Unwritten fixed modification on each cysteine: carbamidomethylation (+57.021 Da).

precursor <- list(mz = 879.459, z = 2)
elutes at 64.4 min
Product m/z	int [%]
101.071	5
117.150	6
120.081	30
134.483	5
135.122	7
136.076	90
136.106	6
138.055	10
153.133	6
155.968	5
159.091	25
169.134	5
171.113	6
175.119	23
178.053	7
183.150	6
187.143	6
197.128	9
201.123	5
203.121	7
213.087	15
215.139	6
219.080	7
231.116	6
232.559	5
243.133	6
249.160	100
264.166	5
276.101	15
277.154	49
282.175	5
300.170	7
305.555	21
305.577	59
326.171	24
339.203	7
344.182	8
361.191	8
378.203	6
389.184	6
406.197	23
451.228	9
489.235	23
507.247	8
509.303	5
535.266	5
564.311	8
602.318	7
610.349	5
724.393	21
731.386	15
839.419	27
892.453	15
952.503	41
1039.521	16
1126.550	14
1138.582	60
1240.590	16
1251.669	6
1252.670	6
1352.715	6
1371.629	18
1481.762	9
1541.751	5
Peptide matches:
1. YLETLWLDNTNLEK[+6.0201], near certain, 99%
PTMs: a heavy SILAC label on K14
Chemical formula: C74[13C]6H122N18O26
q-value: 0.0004
Source protein: Chondroadherin (Chad, O55226)
Residues: 244-257
Organism: Mus musculus
Order taken from the database: Y1-L2, N11-L12
Annotation: y1-H2O+ (135.122), immonium Y (136.076), y1-NH3+ (136.106), y1+ (153.133), immonium W (159.091), internal-TL-CO (187.143), internal-TL-H2O (197.128), internal-TL (215.139), internal-LE (243.133), a2+ (249.160), y2-H2O+ (264.166), b2+ (277.154), y2+ (282.175), internal-LW (300.170), internal-LET-H2O (326.171), internal-LET (344.182), a3+ (378.203), b3+ (406.197), b4-H2O+ (489.235), b4+ (507.247), y4+ (509.303), b5-H2O+ (602.318), y5+ (610.349), y6+ (724.393), y7+ (839.419), y8+ (952.503), y9+ (1138.582), y10+ (1251.669), y10+ iso1 (1252.670), y11+ (1352.715), y12+ (1481.762)

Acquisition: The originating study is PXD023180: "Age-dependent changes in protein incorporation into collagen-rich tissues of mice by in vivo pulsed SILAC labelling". Organism: Mus musculus. Sample conditions: treatment: pulsed SILAC heavy lysine diet. The peptides result from digestion with trypsin. The peptide ions were fragmented by HCD.